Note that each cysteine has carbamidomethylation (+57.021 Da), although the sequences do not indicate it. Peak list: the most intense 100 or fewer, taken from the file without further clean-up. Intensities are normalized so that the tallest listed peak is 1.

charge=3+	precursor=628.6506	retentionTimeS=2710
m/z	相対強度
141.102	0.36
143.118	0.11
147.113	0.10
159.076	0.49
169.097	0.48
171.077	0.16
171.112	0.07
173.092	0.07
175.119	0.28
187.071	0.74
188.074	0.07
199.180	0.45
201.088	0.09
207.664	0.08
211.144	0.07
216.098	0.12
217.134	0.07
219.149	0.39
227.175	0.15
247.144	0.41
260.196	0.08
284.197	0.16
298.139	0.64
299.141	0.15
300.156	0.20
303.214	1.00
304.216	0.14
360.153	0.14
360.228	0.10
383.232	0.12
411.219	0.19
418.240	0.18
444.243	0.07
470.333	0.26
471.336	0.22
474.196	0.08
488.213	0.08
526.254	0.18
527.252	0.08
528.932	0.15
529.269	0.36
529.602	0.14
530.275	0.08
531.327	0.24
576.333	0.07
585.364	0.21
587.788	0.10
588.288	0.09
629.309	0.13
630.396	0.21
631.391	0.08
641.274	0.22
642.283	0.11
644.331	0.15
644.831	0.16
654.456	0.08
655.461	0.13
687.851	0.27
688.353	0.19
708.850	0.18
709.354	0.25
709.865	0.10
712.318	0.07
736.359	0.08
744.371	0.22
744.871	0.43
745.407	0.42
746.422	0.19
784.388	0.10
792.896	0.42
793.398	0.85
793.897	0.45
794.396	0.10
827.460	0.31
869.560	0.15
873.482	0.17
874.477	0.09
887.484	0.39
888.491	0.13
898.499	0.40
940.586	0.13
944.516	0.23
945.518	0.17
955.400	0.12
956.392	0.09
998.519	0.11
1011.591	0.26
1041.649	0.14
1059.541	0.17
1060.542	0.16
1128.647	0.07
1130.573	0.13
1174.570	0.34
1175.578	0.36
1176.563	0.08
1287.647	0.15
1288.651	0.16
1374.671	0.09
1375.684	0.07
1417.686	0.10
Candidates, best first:
  DALPAEIDDAQDVLDKR: very high, 99%
Modified residues: none
Monoisotopic mass: 1882.9272 Da
Error: +1.5 ppm
Protein: Cell division initiation protein (RAM_09100, A0A9R0NTF3)
Residues: 43-59
Neutral mass: 1882.930 Da
Peak annotations:
159.076 → a2
175.119 → y1
187.071 → b2
188.074 → b2 M+1
298.139 → internal PAE
299.141 → internal PAE M+1
300.156 → b3
303.214 → y2
304.216 → y2 M+1
418.240 → y3
526.254 → internal PAEID
527.252 → internal PAEID M+1
528.932 → y14³⁺
531.327 → y4
587.788 → y10²⁺
588.288 → y10²⁺ M+1
630.396 → y5
641.274 → internal PAEIDD
642.283 → internal PAEIDD M+1
644.331 → y11²⁺
644.831 → y11²⁺ M+1
708.850 → y12²⁺
709.354 → y12²⁺ M+1
744.371 → y13²⁺
784.388 → y14-NH3²⁺
792.896 → y14²⁺
873.482 → y7
944.516 → y8
945.518 → y8 M+1
1059.541 → y9
1060.542 → y9 M+1
1174.570 → y10
1175.578 → y10 M+1
1287.647 → y11
1288.651 → y11 M+1
Probable co-eluting peptide: LLGINPFDQPDVETAKK, 3+, precursor 629.01. Ions: y1 147.113, b2 227.175, b3 284.197, y5 576.333, y8 887.484, y10 1130.573

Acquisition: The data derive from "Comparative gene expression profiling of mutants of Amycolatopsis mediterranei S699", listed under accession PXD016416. The biological material was derived from Amycolatopsis mediterranei S699. Cells lysed in SDS/DTT buffer with heat-freeze cycles and bead beating, acetone/TCA precipitation, trypsin digestion (in-solution or in-gel), nanoLC C18 reversed-phase with data-dependent MS/MS on an Orbitrap. Sample conditions: material: cells. Digest: trypsin. Spectra were acquired on Q Exactive.